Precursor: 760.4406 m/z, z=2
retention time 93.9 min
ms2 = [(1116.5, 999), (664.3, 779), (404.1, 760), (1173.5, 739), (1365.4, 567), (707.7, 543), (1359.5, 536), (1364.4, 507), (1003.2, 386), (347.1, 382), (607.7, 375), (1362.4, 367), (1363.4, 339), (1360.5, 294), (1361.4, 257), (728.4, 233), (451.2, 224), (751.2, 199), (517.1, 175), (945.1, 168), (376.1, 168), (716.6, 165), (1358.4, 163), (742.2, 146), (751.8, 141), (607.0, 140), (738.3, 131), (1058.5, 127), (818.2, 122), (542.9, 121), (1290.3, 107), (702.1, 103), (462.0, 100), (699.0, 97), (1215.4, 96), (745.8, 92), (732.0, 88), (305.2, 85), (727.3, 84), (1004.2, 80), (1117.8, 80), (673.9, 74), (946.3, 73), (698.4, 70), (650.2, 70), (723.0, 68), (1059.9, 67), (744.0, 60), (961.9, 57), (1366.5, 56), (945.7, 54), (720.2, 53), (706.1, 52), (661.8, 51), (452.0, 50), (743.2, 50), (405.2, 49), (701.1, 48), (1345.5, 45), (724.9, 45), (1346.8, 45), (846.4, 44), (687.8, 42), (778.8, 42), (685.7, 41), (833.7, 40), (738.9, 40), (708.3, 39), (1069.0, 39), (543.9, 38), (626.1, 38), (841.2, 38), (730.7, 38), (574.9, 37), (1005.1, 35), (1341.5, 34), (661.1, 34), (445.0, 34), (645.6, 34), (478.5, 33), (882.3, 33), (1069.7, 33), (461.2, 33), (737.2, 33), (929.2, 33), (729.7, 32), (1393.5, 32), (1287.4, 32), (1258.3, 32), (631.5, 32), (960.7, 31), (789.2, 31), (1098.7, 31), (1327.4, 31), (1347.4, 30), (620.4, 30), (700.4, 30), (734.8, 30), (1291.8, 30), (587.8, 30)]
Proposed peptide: (+304.21)-VIGQSGVLDTAR
Probability correct: 99%
Elemental formula: C59[13C]7H115N17[15N]2O21
Mass error: -1.6 ppm
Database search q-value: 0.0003
Neutral mass: 1518.867 Da
Stretches of unproven order: G3-Q4, S5-G6, V7-L8, T10-R12
Labelled peaks: y11 = 1116.5 | b1 = 404.1 | b9 = 1173.5 | y10 = 1003.2 | y3 = 347.1 | precursor-H2O 2+ = 751.2 | b2 = 517.1 | a1 = 376.1 | b8 = 1058.5 | y8 = 818.2 | b4 = 702.1 | y4 = 462.0 | y10 isotope = 1004.2 | b1 isotope = 405.2 | b6 = 846.4 | y4-NH3 = 445.0

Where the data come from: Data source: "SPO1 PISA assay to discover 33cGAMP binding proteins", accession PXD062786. Material from Bacillus phage SPO1 was analysed. The digestion used trypsin. The measurements used Orbitrap Eclipse as the mass spectrometer and CID for fragmentation. Fragments were measured at unit resolution, so match them within 0.5 m/z.